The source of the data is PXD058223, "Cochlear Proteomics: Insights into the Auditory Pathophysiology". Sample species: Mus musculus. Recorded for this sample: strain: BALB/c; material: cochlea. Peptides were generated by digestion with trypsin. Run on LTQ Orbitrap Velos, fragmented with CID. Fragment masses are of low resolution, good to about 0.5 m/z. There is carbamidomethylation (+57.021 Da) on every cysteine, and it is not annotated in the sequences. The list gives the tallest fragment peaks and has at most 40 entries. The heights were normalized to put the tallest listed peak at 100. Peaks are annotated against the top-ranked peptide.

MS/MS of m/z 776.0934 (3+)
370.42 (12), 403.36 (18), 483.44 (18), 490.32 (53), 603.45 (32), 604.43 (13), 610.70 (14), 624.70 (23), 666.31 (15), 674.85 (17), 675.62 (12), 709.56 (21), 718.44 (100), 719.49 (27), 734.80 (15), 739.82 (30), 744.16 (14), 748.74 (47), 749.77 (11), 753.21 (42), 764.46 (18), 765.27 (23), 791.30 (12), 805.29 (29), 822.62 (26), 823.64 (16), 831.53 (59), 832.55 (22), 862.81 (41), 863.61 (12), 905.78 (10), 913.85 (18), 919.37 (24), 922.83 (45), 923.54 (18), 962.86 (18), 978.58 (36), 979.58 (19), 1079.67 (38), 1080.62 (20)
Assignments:
m/z 403.36: y3 +NNR
m/z 490.32: y4 +S
m/z 603.45: y5 +I
m/z 718.44: y6 +D
m/z 831.53: y7 +I
m/z 978.58: y8 +F
m/z 1079.67: y9 +T
m/z 753.21: y13++
m/z 922.83: y16++ +PEL
m/z 370.42: b3 +IKQ
m/z 483.44: b4 +L
m/z 709.56: b6 +PE
m/z 822.62: b7 +L
m/z 624.70: b11++
m/z 674.85: b12++ +T
m/z 748.74: b13++ +F
m/z 805.29: b14++ +I
m/z 862.81: b15++ +D
m/z 919.37: b16++ +I
m/z 962.86: b17++ +S
m/z 744.16: y13-H2O++
m/z 604.43: y5 13C
m/z 719.49: y6 13C
m/z 823.64: b7 13C
m/z 832.55: y7 13C
m/z 979.58: y8 13C
m/z 1080.62: y9 13C
Call: IKQLPELPNTLTFIDISNNR, probability 99%
Calculated monoisotopic mass: 2325.2692 Da; Matched intensity: 80%; Backbone bonds with an ion: 11 of 19; From protein: Epiphycan (Epyc, P70186); Taxon: Mus musculus; Neutral mass: 2325.258 Da